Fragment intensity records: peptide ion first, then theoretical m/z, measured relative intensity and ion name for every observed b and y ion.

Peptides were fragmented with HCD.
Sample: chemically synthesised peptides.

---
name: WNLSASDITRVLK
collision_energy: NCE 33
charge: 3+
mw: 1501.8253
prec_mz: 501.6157
peakList:
  - {mass: 147.113, intensity: 400, ann: "y1"}
  - {mass: 260.197, intensity: 170, ann: "y2"}
  - {mass: 301.130, intensity: 390, ann: "b2"}
  - {mass: 308.711, intensity: 20, ann: "y5^2+"}
  - {mass: 359.265, intensity: 40, ann: "y3"}
  - {mass: 365.253, intensity: 210, ann: "y6^2+"}
  - {mass: 414.214, intensity: 40, ann: "b3"}
  - {mass: 422.766, intensity: 80, ann: "y7^2+"}
  - {mass: 466.282, intensity: 390, ann: "y8^2+"}
  - {mass: 501.801, intensity: 460, ann: "y9^2+"}
  - {mass: 515.366, intensity: 100, ann: "y4"}
  - {mass: 545.317, intensity: 999, ann: "y10^2+"}
  - {mass: 601.859, intensity: 649, ann: "y11^2+"}
  - {mass: 616.414, intensity: 509, ann: "y5"}
  - {mass: 658.880, intensity: 400, ann: "y12^2+"}
  - {mass: 678.867, intensity: 60, ann: "b12^2+"}
  - {mass: 729.498, intensity: 330, ann: "y6"}
  - {mass: 844.525, intensity: 300, ann: "y7"}
  - {mass: 931.557, intensity: 529, ann: "y8"}
  - {mass: 1002.594, intensity: 340, ann: "y9"}
  - {mass: 1089.626, intensity: 490, ann: "y10"}

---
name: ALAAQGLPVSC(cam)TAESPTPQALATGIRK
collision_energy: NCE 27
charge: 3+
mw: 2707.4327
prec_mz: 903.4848
peakList:
  - {mass: 185.128, intensity: 150, ann: "b2"}
  - {mass: 256.166, intensity: 215, ann: "b3"}
  - {mass: 303.214, intensity: 21, ann: "y2"}
  - {mass: 327.203, intensity: 97, ann: "b4"}
  - {mass: 455.261, intensity: 43, ann: "b5"}
  - {mass: 473.319, intensity: 21, ann: "y4"}
  - {mass: 512.283, intensity: 64, ann: "b6"}
  - {mass: 527.822, intensity: 54, ann: "y10^2+"}
  - {mass: 574.367, intensity: 21, ann: "y5"}
  - {mass: 625.367, intensity: 86, ann: "b7"}
  - {mass: 626.872, intensity: 32, ann: "y12^2+"}
  - {mass: 645.404, intensity: 32, ann: "y6"}
  - {mass: 670.388, intensity: 32, ann: "y13^2+"}
  - {mass: 758.488, intensity: 21, ann: "y7"}
  - {mass: 820.952, intensity: 11, ann: "y16^2+"}
  - {mass: 829.525, intensity: 21, ann: "y8"}
  - {mass: 900.967, intensity: 21, ann: "y17^2+"}
  - {mass: 944.483, intensity: 75, ann: "y18^2+"}
  - {mass: 994.018, intensity: 21, ann: "y19^2+"}
  - {mass: 1042.544, intensity: 999, ann: "y20^2+"}
  - {mass: 1054.637, intensity: 64, ann: "y10"}
  - {mass: 1099.086, intensity: 64, ann: "y21^2+"}
  - {mass: 1127.597, intensity: 376, ann: "y22^2+"}
  - {mass: 1191.626, intensity: 129, ann: "y23^2+"}
  - {mass: 1227.145, intensity: 97, ann: "y24^2+"}
  - {mass: 1252.737, intensity: 75, ann: "y12"}
  - {mass: 1262.663, intensity: 75, ann: "y25^2+"}
  - {mass: 1339.769, intensity: 54, ann: "y13"}
  - {mass: 1468.812, intensity: 21, ann: "y14"}

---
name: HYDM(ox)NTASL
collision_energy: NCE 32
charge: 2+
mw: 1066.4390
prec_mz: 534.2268
peakList:
  - {mass: 110.071, intensity: 182, ann: "immonium H"}
  - {mass: 132.102, intensity: 525, ann: "y1"}
  - {mass: 219.134, intensity: 999, ann: "y2"}
  - {mass: 282.100, intensity: 40, ann: "b4^2+"}
  - {mass: 290.171, intensity: 30, ann: "y3"}
  - {mass: 301.130, intensity: 222, ann: "b2"}
  - {mass: 339.121, intensity: 91, ann: "b5^2+"}
  - {mass: 389.645, intensity: 454, ann: "b6^2+"}
  - {mass: 416.156, intensity: 232, ann: "b3"}
  - {mass: 425.163, intensity: 40, ann: "b7^2+"}
  - {mass: 468.679, intensity: 30, ann: "b8^2+"}
  - {mass: 563.192, intensity: 202, ann: "b4"}
  - {mass: 677.235, intensity: 282, ann: "b5"}
  - {mass: 778.282, intensity: 262, ann: "b6"}
  - {mass: 849.320, intensity: 313, ann: "b7"}
  - {mass: 936.352, intensity: 121, ann: "b8"}

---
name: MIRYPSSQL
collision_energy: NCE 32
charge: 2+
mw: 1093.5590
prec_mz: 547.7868
peakList:
  - {mass: 132.102, intensity: 328, ann: "y1"}
  - {mass: 260.160, intensity: 60, ann: "y2"}
  - {mass: 331.178, intensity: 45, ann: "b5^2+"}
  - {mass: 374.694, intensity: 60, ann: "b6^2+"}
  - {mass: 401.233, intensity: 179, ann: "b3"}
  - {mass: 418.210, intensity: 60, ann: "b7^2+"}
  - {mass: 564.296, intensity: 253, ann: "b4"}
  - {mass: 748.381, intensity: 403, ann: "b6"}
  - {mass: 835.413, intensity: 999, ann: "b7"}
  - {mass: 850.442, intensity: 209, ann: "y7"}
  - {mass: 963.472, intensity: 328, ann: "b8"}

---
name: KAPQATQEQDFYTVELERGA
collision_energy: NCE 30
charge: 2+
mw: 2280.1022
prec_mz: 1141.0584
peakList:
  - {mass: 200.139, intensity: 14, ann: "b2"}
  - {mass: 303.178, intensity: 83, ann: "y3"}
  - {mass: 425.251, intensity: 28, ann: "b4"}
  - {mass: 432.220, intensity: 69, ann: "y4"}
  - {mass: 496.288, intensity: 42, ann: "b5"}
  - {mass: 545.304, intensity: 111, ann: "y5"}
  - {mass: 597.336, intensity: 28, ann: "b6"}
  - {mass: 674.347, intensity: 180, ann: "y6"}
  - {mass: 725.394, intensity: 42, ann: "b7"}
  - {mass: 773.415, intensity: 83, ann: "y7"}
  - {mass: 854.437, intensity: 42, ann: "b8"}
  - {mass: 874.463, intensity: 166, ann: "y8"}
  - {mass: 982.495, intensity: 28, ann: "b9"}
  - {mass: 1037.526, intensity: 125, ann: "y9"}
  - {mass: 1041.492, intensity: 999, ann: "y18^2+"}
  - {mass: 1068.024, intensity: 55, ann: "b18^2+"}
  - {mass: 1077.011, intensity: 139, ann: "y19^2+"}
  - {mass: 1096.535, intensity: 28, ann: "b19^2+"}
  - {mass: 1097.522, intensity: 69, ann: "b10"}
  - {mass: 1184.595, intensity: 166, ann: "y10"}
  - {mass: 1244.591, intensity: 28, ann: "b11"}
  - {mass: 1299.622, intensity: 83, ann: "y11"}
  - {mass: 1427.680, intensity: 55, ann: "y12"}
  - {mass: 1556.723, intensity: 28, ann: "y13"}